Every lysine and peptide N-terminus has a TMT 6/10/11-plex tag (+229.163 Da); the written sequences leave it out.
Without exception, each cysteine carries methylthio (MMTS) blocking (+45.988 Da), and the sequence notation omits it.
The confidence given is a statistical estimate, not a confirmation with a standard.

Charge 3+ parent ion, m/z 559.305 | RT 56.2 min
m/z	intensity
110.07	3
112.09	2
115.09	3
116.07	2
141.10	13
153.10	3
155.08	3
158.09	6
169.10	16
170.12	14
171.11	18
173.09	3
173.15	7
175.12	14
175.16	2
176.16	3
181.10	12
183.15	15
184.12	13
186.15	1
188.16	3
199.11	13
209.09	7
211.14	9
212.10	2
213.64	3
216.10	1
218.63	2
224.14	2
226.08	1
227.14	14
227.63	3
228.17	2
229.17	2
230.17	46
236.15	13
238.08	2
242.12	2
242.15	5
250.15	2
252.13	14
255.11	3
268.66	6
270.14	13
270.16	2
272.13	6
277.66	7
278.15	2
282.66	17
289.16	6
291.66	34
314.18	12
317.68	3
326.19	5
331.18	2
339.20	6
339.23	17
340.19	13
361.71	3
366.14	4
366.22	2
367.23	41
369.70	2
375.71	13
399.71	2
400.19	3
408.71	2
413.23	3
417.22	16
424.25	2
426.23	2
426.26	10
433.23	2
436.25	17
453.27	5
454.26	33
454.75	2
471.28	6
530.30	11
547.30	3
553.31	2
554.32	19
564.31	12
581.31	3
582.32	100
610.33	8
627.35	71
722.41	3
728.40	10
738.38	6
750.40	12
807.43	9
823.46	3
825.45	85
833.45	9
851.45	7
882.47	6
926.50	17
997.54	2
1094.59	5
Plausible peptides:
* HSQPATPTPLQNR (confidence 99%)
Modifications: only the fixed ones
Elemental formula: C69[13C]4H119N22[15N]O22
Order not shown by the fragments: none
What each peak is: y1 +R (175.12), y2 +N (289.16), y3 +Q (417.22), y4 +L (530.30), y5 +P (627.35), y5^2 (314.18), y6 +T (728.40), y7 +P (825.45), y7^2 (413.23), y8 +T (926.50), y9 +A (997.54), y10 +P (1094.59), b1 +H (367.23), b1^2 (184.12), b2 +S (454.26), b2^2 (227.63), b3 +Q (582.32), b3^2 (291.66), b4^2 +P (340.19), b5 +A (750.40), b5^2 (375.71), b6 +T (851.45), b6^2 (426.23), y1-NH3 (158.09), y2-NH3 (272.13), y3-NH3 (400.19), y5-NH3 (610.33), y7-H2O (807.43), y8-H2O^2 (454.75), b2-H2O (436.25), b2-H2O^2 (218.63), b3-H2O (564.31), b3-H2O^2 (282.66), b4-H2O^2 (331.18), b6-H2O (833.45), a1 (339.23), a2 (426.26), a3 (554.32), a5 (722.41), a6 (823.46), precursor-H2O^3 (553.31), internal PA-CO (141.10), internal AT-H2O (155.08), internal PA (169.10), internal TP-CO (171.11), internal AT (173.09), internal TP-H2O (181.10), internal PL-CO (183.15), internal TP (199.11), internal PL (211.14), internal SQ (216.10), internal LQ (242.15), internal PAT-H2O (252.13), internal PAT (270.14), internal PLQ (339.20), immonium H (110.07), immonium R-NH3 (112.09), tag ion (230.17)

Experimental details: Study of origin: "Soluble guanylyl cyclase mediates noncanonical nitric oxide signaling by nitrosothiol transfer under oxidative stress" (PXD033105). The study's record names Mus musculus and Rattus norvegicus. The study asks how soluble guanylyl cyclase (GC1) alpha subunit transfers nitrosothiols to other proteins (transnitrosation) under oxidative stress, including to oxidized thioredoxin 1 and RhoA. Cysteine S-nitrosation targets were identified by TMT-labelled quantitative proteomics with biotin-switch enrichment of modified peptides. The digestion used trypsin. Mass spectrometer used: Q Exactive HF.